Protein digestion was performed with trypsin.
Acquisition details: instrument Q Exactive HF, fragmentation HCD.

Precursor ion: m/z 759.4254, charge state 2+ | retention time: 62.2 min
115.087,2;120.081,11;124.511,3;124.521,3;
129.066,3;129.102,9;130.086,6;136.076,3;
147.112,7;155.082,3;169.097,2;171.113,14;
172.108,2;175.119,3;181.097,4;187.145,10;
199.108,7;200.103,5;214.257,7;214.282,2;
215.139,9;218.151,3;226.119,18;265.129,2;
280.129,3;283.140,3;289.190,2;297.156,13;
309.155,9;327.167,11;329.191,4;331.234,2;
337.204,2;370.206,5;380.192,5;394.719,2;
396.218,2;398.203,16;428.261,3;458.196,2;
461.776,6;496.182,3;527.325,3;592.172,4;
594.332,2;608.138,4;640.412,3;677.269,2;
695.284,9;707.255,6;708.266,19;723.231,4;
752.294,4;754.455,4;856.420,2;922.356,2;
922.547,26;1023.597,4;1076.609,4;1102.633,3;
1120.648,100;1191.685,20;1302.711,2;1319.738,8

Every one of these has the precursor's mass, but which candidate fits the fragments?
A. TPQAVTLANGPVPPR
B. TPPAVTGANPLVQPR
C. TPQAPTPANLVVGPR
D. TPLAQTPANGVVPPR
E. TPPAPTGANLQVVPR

Answer C: TPQAPTPANLVVGPR.

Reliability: 0.99
Peaks accounted for: y1+ = 175.12; y3+ = 329.19; y4+ = 428.26; y5+ = 527.33; y6+ = 640.41; y7+ = 754.46; y9+ = 922.55; y9++ = 461.78; y10+ = 1023.60; y11+ = 1120.65; y12+ = 1191.69; y13+ = 1319.74; b2+ = 199.11; b3+ = 327.17; b4+ = 398.20; y11-H2O+ = 1102.63; y13-NH3+ = 1302.71; b2-H2O+ = 181.10; b3-H2O+ = 309.16; b4-H2O+ = 380.19; a2+ = 171.11; a4+ = 370.21; int(GP) = 155.08; int(AP) = 169.10; int(QA-CO) = 172.11; int(QA) = 200.10; int(PQ) = 226.12; int(PAN) = 283.14; int(PQA) = 297.16